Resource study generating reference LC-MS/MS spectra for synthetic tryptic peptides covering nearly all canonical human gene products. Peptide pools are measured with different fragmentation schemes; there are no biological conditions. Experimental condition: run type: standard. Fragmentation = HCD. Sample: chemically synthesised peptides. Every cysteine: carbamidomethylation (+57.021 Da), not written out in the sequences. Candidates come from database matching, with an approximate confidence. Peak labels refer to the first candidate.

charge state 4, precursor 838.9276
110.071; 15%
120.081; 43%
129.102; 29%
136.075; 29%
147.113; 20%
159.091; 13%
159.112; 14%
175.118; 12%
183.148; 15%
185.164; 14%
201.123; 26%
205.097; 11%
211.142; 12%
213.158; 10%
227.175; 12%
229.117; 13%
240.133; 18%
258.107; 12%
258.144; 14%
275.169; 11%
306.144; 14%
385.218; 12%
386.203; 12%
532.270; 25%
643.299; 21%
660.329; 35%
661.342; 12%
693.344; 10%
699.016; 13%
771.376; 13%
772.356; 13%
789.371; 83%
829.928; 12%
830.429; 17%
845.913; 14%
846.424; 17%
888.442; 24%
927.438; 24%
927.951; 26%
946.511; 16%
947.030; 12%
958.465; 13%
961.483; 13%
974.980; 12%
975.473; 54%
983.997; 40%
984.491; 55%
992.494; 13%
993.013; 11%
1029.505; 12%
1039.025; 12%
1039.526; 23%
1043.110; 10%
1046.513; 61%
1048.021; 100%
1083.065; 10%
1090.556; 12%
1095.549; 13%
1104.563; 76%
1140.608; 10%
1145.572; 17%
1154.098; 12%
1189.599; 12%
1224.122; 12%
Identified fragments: b17²⁺ (1048.021); y6 (789.371); b18²⁺ (1104.563); y9 (1046.513); b16²⁺ iso1 (984.491); y8 (975.473); immonium F (120.081); b16²⁺ (983.997); y5 (660.329); immonium Y (136.075); y1-H2O (129.102); internal VE-CO (201.123); y4 (532.270); b15²⁺ (927.438); y7 (888.442); b17-H2O²⁺ iso1 (1039.526); y5-NH3 (643.299); y1 (147.113); y10 (1145.572); immonium H (110.071); b14²⁺ (845.913); internal LV-CO (185.164); y2-NH3 (258.144); b3 (306.144); y6-H2O (771.376); b18-H2O²⁺ (1095.549); y6-NH3 (772.356); internal VE (229.117); b17³⁺ (699.016); y3-NH3 (386.203); b16-H2O²⁺ (974.980); internal LL (227.175); internal QE (258.107); b19²⁺ (1154.098); b20²⁺ (1189.599); b17-H2O²⁺ (1039.025); b21-H2O²⁺ (1224.122); y3-H2O (385.218); b2 (205.097); y2 (275.169); internal LV (213.158)
Candidate peptides:
1) FGTMTEKQQELLFHYLQLVASVEQEQQK (confident, 99%)
Modifications: none | Chemical formula: C150H234N38O47S | Calculated mass: 3351.6809 Da | Error: +0.1 ppm | Order taken from the database: F1-G2, M4-H14, E25-Q26